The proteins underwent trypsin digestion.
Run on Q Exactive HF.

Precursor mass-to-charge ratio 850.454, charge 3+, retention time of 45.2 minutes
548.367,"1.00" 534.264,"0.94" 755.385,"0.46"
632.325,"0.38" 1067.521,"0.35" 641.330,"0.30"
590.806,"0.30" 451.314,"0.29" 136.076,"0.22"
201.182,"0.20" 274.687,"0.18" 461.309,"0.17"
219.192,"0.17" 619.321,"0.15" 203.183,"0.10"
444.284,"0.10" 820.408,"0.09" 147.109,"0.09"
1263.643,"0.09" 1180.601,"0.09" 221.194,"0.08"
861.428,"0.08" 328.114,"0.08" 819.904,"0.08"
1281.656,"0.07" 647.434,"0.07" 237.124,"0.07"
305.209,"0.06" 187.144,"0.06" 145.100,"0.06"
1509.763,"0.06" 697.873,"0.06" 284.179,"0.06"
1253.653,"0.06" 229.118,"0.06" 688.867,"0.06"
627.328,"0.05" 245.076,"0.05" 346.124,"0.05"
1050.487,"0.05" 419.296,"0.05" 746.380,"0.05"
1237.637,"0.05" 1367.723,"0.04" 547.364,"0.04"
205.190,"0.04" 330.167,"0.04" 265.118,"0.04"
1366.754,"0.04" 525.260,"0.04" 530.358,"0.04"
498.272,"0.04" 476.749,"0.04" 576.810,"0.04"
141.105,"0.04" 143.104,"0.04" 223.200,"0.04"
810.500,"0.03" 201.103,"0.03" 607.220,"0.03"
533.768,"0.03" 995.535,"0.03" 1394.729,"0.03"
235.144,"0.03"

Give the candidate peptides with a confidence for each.
1. [iTRAQ8plex]-RPC[Carbamidomethyl]FSDLTLDETYVPK[iTRAQ8plex] (99%)

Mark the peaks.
{"451.314": "y1", "548.367": "y2", "274.687": "y2++", "647.434": "y3", "810.500": "y4", "461.309": "b1", "476.749": "b5++", "1067.521": "b6", "534.264": "b6++", "1180.601": "b7", "590.806": "b7++", "1281.656": "b8", "641.330": "b8++", "1394.729": "b9", "697.873": "b9++", "1509.763": "b10", "755.385": "b10++", "819.904": "b11++", "530.358": "y2-H2O", "1050.487": "b6-NH3", "525.260": "b6-H2O++", "1263.643": "b8-H2O", "632.325": "b8-H2O++", "688.867": "b9-H2O++", "746.380": "b10-H2O++", "861.428": "b12-H2O++", "1253.653": "a8", "229.118": "internal DL", "237.124": "internal TY-CO", "245.076": "internal DE", "265.118": "internal TY", "328.114": "internal DET-H2O", "346.124": "internal DET", "607.220": "internal PC[Carbamidomethyl]FSD", "136.076": "immonium Y", "305.209": "intact tag", "820.408": "b11++ 13C"}

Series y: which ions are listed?
y1, y2, y3 and y4.

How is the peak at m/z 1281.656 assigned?
m/z 1281.656 corresponds to b8, i.e. the first 8 residues (RPCFSDLT), charge 1+.